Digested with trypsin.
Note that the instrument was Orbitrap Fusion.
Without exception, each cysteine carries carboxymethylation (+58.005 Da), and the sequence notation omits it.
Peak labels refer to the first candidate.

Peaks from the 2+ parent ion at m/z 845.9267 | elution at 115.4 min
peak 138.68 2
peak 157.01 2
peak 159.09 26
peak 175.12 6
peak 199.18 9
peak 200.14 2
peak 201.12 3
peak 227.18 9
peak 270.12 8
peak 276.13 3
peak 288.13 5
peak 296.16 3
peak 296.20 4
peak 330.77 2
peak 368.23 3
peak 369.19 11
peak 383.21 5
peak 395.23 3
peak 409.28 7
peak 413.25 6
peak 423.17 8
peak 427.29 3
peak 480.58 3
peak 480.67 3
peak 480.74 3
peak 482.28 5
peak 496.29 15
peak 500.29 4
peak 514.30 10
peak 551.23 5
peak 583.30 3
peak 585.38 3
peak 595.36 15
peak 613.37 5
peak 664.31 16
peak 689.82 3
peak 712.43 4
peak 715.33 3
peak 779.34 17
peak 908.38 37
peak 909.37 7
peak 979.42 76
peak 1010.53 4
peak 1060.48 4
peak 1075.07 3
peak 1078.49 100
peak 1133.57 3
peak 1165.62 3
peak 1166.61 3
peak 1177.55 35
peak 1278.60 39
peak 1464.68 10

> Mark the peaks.
175.12: y1 +R; 423.17: y3 +SC; 551.23: y4 +Q; 664.31: y5 +I; 779.34: y6 +D; 908.38: y7 +E; 979.42: y8 +A; 1078.49: y9 +V; 1177.55: y10 +V; 1278.60: y11 +T; 1464.68: y12 +W; 227.18: b2 +LL; 514.30: b4 +WT; 613.37: b5 +V; 1060.48: y9-H2O; 496.29: b4-H2O; 595.36: b5-H2O; 199.18: a2; 585.38: a5; 201.12: TV internal; 270.12: WT-H2O internal; 288.13: WT internal; 500.29: LWTV internal; 159.09: immonium W

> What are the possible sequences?
#1 LLWTVVAEDIQSCR | almost certain

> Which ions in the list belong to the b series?
b2, b4 and b5.

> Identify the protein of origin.
Titin (A0A480SN35), residues 15292 to 15305; it is shared, with other genes numbering 19.